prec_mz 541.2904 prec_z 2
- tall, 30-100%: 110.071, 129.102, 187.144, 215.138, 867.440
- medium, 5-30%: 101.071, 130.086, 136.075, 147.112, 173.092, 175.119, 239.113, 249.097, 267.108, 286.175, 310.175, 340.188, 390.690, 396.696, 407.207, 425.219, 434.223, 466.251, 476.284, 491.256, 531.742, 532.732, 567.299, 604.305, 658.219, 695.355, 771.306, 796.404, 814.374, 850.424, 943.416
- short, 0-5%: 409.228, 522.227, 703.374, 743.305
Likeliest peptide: TIATQTGPHR (confidence 99%)
Chemical formula: C45H76N16O15 | Calculated mass: 1080.5676 Da | Precursor mass error: -1.3 ppm | From protein: Mucin-16 (MUC16, Q8WXI7) | Residues: 6444-6453 | Protein's organism: Homo sapiens | Precursor neutral mass: 1080.566 Da | Order not fixed by the main ion series: T1-I2, P8-H9
Peaks accounted for:
ion	m/z
a2	187.144
y8	867.440
imm(H)	110.071
b2	215.138
y7	796.404
y5	567.299
y1	175.119
y8^2+	434.223
y4	466.251
y6	695.355
y8-H2O^2+	425.219
b3	286.175
imm(Q)	101.071
internal AT	173.092
y3	409.228

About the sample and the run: Biological source: Homo sapiens. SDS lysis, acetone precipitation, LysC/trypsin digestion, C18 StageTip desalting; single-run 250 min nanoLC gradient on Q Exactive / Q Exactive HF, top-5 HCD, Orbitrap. Sample details: material: primary fallopian tube epithelial cells. Peptides were generated by digestion with trypsin. Note that fragmentation was by HCD.